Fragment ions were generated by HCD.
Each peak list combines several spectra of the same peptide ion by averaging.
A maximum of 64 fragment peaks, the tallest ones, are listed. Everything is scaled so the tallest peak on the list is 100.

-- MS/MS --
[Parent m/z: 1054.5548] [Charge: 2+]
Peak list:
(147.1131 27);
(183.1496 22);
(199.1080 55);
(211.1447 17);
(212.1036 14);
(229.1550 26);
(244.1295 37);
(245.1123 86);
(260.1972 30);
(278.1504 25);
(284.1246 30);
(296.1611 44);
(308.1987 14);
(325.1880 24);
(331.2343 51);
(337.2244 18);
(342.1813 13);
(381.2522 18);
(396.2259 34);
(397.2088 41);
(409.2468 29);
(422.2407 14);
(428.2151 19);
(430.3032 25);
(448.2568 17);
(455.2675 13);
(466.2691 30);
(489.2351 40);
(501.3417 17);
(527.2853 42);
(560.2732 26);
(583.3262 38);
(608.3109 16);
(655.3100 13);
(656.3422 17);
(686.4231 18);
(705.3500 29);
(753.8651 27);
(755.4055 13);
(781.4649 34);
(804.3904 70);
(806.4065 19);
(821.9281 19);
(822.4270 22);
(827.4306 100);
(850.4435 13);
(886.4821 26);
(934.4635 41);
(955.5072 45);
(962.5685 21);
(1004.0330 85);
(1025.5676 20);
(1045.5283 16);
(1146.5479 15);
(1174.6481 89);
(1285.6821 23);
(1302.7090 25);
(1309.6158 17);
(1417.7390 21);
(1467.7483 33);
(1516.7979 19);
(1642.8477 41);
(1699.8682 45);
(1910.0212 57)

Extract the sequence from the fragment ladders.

The precursor, m/z 1054.5548 with charge state 2+, has neutral mass 2107.095 Da.

The y series is read from the C-terminus and starts from water plus a proton (19.018):
y1 147.1131: +128.0953 = K
y2 260.1972: +113.0841 = L/I
y3 331.2343: +71.0371 = A
y4 430.3032: +99.0689 = V
y5 501.3417: +71.0385 = A
y7 686.4231: +185.0814 = maybe A + N, or G + Q; order not shown
y9 962.5685: +276.1454 = maybe L/I + Y; order not shown
y11 1174.6481: +212.0796 = maybe D + P; order not shown
y12 1302.7090: +128.0609 = Q
y13 1417.7390: +115.0300 = D
y15 1642.8477: +225.1087 = maybe P + Q; order not shown
y16 1699.8682: +57.0205 = G
y18 1910.0212: +210.1530 = maybe L/I + P; order not shown
The last y ion falls 198.08 short of MH+, which corresponds to maybe P + T; order not shown

Here is the b series, read from the N-terminus and starting from a proton (1.007):
b2 199.1080: +198.1007 = maybe P + T; order not shown
b3 296.1611: +97.0531 = P
b4 409.2468: +113.0857 = L/I
b5 466.2691: +57.0223 = G
b 806.4065: +340.1374 = a gap, not read here
b 934.4635: +128.0570 = Q
b 1146.5479: +212.0844 = maybe D + P; order not shown
b 1309.6158: +163.0679 = Y

From b 1309.6158, y 686.4231 and the neutral mass: 113.07 = L/I

Together the steps give <gap 198.1007>PLG<gap 225.1087>DQ<gap 212.0844>YL<gap 185.0814>AVALK, with each open stretch written as its mass. L is written for L/I.

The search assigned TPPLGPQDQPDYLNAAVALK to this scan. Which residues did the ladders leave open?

The gap of 198.1007 is TP, calculated 198.100.
The gap of 225.1087 is PQ, calculated 225.111.
The gap of 212.0844 is PD, calculated 212.080.
The gap of 185.0814 is NA, calculated 185.080.
Calculated mass 2107.095 Da; observed 2107.095 Da.

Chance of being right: 99%
Assignments:
* 1174.65 = y11+
* 1004.03 = y19++
* 1910.02 = y18+
* 199.11 = b2+
* 331.23 = y3+
* 1699.87 = y16+
* 955.51 = y18++
* 296.16 = b3+
* 934.46 = b9+
* 1642.85 = y15+
* 489.24 = internal PDYL
* 396.23 = internal LGPQ
* 260.20 = y2+
* 466.27 = b5+
* 409.25 = b4+
* 147.11 = y1+
* 1302.71 = y12+
* 430.30 = y4+
* 278.15 = b3-H2O+
* 1285.68 = y12-NH3+
* 183.15 = internal PL-CO
* 822.43 = y15++ 13C
* 1417.74 = y13+
* 962.57 = y9+
* 806.41 = b8+
* 821.93 = y15++
* 686.42 = y7+
* 381.25 = a4+
* 211.14 = internal PL
* 501.34 = y5+
* 1309.62 = b12+
* 448.26 = b5-H2O+
* 608.31 = internal PLGPQD
* 1146.55 = b11+
* 308.20 = internal PPL
* 850.44 = y16++